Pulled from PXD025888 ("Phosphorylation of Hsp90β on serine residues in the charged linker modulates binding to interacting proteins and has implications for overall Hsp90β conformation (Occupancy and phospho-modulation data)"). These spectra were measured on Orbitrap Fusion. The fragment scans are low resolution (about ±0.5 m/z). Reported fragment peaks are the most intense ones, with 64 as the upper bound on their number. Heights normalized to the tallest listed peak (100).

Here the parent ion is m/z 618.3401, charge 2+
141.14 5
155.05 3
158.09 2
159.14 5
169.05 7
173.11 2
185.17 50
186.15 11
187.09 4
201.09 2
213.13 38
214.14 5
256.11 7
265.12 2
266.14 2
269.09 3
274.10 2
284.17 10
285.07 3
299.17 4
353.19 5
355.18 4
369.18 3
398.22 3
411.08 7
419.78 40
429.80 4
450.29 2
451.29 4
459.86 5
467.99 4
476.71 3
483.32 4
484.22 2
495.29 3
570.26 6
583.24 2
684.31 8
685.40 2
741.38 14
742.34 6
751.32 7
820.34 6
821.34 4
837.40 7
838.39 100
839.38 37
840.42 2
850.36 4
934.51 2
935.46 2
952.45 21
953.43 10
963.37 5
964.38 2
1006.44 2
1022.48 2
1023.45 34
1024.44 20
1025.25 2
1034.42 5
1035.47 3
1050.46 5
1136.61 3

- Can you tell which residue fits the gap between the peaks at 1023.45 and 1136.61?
  The step is 113.16; leucine or isoleucine (L/I) has residue mass 113.08 and matches it.

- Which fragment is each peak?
    355.18 y3
  483.32 y4
  570.26 y5
  684.31 y6
  741.38 y7
  838.39 y8
  419.78 y8^2
  952.45 y9
  476.71 y9^2
  1023.45 y10
  1136.61 y11
  213.13 b2
  284.17 b3
  398.22 b4
  495.29 b5
  820.34 y8-18
  934.51 y9-18
  935.46 y9-17
  1006.44 y10-17
  266.14 b3-18
  963.37 b10-17
  1034.42 b11-17
  185.17 a2 or y1
  685.40 y6+i
  742.34 y7+i
  839.38 y8+i
  953.43 y9+i
  964.38 b10-17+i
  1024.44 y10+i
  1035.47 b11-17+i

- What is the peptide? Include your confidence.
  VLANPGNSQVAR[Label:13C(6)15N(4)] (0.99)

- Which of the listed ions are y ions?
  y3, y4, y5, y6, y7, y8, y9, y10 and y11.

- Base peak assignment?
  m/z 838.39 = y8; the last 8 residues (PGNSQVAR), charge 1+.